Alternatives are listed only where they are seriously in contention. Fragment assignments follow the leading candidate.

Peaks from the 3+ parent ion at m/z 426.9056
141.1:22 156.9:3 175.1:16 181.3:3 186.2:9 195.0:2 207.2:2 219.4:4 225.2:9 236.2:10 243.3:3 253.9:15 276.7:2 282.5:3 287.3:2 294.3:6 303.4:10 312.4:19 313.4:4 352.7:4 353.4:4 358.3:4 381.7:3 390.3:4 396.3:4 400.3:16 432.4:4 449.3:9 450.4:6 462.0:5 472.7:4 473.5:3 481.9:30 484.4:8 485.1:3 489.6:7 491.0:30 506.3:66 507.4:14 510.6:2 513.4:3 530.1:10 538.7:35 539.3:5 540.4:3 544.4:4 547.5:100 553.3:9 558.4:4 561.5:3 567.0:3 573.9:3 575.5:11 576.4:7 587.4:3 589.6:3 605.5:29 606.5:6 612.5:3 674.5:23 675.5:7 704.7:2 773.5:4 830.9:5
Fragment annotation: 175.1 is y1 | 186.2 is b1 | 225.2 is y3++ | 253.9 is y4++ | 303.4 is y5++ | 312.4 is y2 | 400.3 is a3 | 449.3 is y3 | 481.9 is y8-H2O++ | 484.4 is b8++ | 491.0 is y8++ | 506.3 is y4 | 507.4 is y4 isotope | 547.5 is y9++ | 553.3 is b9++ | 558.4 is b4-NH3 | 575.5 is b4 | 605.5 is y5 | 606.5 is y5 isotope | 674.5 is b5 | 675.5 is b5 isotope | 773.5 is b6
Sequence: (cam)-KLEFVVGHHR, 65% or K(cam)LEFVVGHHR, 25%
Organism: Drosophila melanogaster

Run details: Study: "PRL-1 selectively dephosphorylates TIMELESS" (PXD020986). The origin of the sample is Drosophila melanogaster. Cleaved with trypsin. Instrument: LTQ Orbitrap Elite, CID. MS2 resolution: low (0.5 m/z tolerance).